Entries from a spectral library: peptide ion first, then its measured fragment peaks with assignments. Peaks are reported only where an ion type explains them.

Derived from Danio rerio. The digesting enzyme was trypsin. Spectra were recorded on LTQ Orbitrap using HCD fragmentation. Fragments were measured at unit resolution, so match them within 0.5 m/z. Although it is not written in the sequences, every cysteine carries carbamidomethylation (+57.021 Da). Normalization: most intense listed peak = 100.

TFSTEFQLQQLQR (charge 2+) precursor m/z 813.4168
175.10 -- 7 y1
221.01 -- 100 a2
231.10 -- 14 b2-18
249.02 -- 13 b2
318.21 -- 17 b3-18
416.45 -- 6 y3
437.25 -- 15 b4
544.26 -- 14 y4
672.30 -- 19 y5
785.47 -- 21 y6
913.42 -- 23 y7
914.60 -- 17 y7 13C
1060.63 -- 39 y8
1061.51 -- 21 y8 13C
1189.64 -- 17 y9
1190.75 -- 11 y9 13C
1290.67 -- 24 y10
1291.80 -- 12 y10 13C
1377.72 -- 14 y11
Reliability: near certain

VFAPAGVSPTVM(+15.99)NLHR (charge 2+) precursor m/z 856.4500
175.24 -- 19 y1
219.12 -- 9 a2
247.14 -- 25 b2
492.30 -- 10 y8(2+)
686.35 -- 100 y5
687.29 -- 41 y5 13C
698.12 -- 91 y13(2+)
785.29 -- 10 y6
983.47 -- 47 y8
984.56 -- 25 y8 13C
1070.43 -- 42 y9
1071.49 -- 31 y9 13C
1169.64 -- 8 y10
1226.60 -- 9 y11
1297.75 -- 7 y12
1394.86 -- 6 y13
Reliability: near certain

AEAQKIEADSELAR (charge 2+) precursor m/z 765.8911
173.06 -- 49 a2
175.10 -- 30 y1
183.02 -- 47 b2-18
200.90 -- 71 b2
272.06 -- 45 b3
528.18 -- 36 b5
575.14 -- 46 y5
690.52 -- 29 y6
890.50 -- 100 y8
1003.52 -- 35 y9
1131.70 -- 96 y10
1132.64 -- 11 y10 13C
1242.65 -- 13 y11-17
Reliability: near certain